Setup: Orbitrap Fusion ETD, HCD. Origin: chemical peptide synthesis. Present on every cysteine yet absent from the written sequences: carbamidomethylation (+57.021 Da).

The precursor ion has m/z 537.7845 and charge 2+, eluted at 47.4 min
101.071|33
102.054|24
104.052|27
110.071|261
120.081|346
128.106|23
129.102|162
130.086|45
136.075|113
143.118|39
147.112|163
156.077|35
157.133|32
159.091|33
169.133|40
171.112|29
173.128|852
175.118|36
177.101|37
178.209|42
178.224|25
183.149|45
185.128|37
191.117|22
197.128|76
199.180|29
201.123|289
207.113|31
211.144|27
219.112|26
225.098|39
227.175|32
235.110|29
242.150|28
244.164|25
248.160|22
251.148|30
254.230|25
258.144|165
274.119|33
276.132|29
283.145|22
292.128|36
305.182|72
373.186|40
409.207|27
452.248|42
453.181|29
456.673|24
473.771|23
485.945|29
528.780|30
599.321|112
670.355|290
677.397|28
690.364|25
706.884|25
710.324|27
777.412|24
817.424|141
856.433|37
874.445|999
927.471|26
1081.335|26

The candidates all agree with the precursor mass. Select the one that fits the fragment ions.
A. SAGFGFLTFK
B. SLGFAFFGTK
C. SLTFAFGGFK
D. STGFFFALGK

B, i.e. SLGFAFFGTK.

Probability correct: 99%
Ion assignments: 147.112 y1 | 248.160 y2 | 305.182 y3 | 452.248 y4 | 599.321 y5 | 670.355 y6 | 817.424 y7 | 874.445 y8 | 201.123 b2 | 258.144 b3 | 129.102 y1-18 | 130.086 y1-17 | 856.433 y8-18 | 173.128 a2 | 528.780 parent-18(2+) | 143.118 int. LG-28 | 171.112 int. LG | 191.117 int. FA-28 | 219.112 int. FA | 276.132 int. GFA | 120.081 immonium F